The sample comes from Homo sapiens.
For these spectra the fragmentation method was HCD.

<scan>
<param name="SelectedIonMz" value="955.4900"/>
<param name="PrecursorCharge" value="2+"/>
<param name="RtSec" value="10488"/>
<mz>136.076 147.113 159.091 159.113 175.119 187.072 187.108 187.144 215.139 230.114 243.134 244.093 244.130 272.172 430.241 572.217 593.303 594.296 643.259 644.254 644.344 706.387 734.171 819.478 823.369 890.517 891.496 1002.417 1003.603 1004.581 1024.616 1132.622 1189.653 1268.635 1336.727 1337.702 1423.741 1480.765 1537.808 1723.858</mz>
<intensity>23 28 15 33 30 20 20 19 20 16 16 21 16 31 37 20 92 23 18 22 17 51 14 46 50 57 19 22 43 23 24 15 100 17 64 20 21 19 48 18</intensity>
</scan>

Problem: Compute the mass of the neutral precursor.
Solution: The neutral mass is 1908.965 Da, from (m/z − 1.00728) × 2.

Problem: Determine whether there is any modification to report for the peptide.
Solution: Negative.

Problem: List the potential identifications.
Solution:
#1 SVGEGGSFGELALIYGTPR 0.99

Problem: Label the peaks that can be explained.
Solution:
175.119,y1
272.172,y2
430.241,y4
593.303,y5
706.387,y6
819.478,y7
890.517,y8
1003.603,y9
1132.622,y10
1189.653,y11
1336.727,y12
1423.741,y13
1480.765,y14
1537.808,y15
1723.858,y17
187.108,b2
244.130,b3
159.113,a2
187.072,internal GE
215.139,internal EL-CO
243.134,internal EL
244.093,internal GEG
136.076,imm Y